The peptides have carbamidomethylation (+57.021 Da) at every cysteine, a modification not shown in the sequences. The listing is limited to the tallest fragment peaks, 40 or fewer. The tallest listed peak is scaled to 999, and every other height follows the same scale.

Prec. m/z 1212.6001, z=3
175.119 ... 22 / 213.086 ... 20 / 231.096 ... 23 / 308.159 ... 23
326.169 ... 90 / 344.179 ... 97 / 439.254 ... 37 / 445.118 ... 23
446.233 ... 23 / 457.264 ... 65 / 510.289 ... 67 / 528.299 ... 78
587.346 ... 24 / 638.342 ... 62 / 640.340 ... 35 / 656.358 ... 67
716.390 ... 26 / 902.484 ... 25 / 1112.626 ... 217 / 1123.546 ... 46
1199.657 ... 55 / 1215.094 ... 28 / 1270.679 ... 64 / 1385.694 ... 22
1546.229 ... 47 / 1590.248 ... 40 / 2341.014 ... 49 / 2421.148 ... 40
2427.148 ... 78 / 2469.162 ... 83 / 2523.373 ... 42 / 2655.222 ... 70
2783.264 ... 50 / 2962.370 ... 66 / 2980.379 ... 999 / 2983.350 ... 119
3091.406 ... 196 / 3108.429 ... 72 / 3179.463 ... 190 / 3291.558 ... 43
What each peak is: -
Candidate: unidentified

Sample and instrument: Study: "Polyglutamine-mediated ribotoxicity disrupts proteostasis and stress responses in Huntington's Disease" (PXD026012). Species listed for the study: Homo sapiens and Mus musculus. Proteolysis was carried out with trypsin. Fragments with a clear isotope pattern were recalculated as singly charged ions.